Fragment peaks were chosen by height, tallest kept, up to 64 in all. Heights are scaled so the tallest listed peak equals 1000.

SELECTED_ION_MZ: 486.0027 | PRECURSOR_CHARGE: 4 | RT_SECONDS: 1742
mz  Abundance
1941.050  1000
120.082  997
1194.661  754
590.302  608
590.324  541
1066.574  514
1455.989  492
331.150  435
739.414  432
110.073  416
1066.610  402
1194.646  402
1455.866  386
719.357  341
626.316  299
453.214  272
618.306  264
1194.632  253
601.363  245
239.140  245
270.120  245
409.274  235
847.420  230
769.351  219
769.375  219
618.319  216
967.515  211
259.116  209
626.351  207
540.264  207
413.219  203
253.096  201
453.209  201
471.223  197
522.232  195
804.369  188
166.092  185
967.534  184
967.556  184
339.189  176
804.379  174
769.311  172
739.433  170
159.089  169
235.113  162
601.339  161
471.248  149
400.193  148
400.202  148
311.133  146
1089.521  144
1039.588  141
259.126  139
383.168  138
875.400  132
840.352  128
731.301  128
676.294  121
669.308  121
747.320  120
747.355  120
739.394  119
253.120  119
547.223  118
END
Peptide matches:
  AQRDFEGAVDLLDKLNH - 0.99
Theoretical neutral mass: 1939.9752 Da | Bonds covered: 10 of 16 | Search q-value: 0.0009 | Organism: Homo sapiens | Order taken from the database: A1-D4, D13-L15, N16-H17
Annotated peaks:
* 120.082 = imm(F)
* 590.302 = a5
* 1066.574 = y9
* 739.414 = y6
* 110.073 = imm(H)
* 1194.646 = y11
* 719.357 = a6
* 626.316 = y5
* 453.214 = b4-18
* 618.306 = b5
* 270.120 = y2
* 967.515 = y8
* 253.096 = y2-17
* 471.223 = b4
* 804.369 = b7
* 339.189 = b3-17
* 400.193 = int(QRD)
* 1089.521 = b10
* 875.400 = b8
* 747.355 = b6

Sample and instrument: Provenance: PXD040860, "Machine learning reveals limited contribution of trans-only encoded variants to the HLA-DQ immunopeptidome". In terms of species, the sample is from Homo sapiens. Conditions of this sample: run type: fraction series; strain: IHW09063; material: HLA-homozygous B lymphoblastoid cells; medium: RPMI with 15% fetal bovine serum and sodium pyruvate; extract: HLA-DQ-bound peptides (SPVL3 antibody affinity eluate); fraction: RP-HPLC fraction 23. Peptides analyzed as is, no protease digest. Source instrument: TripleTOF 5600.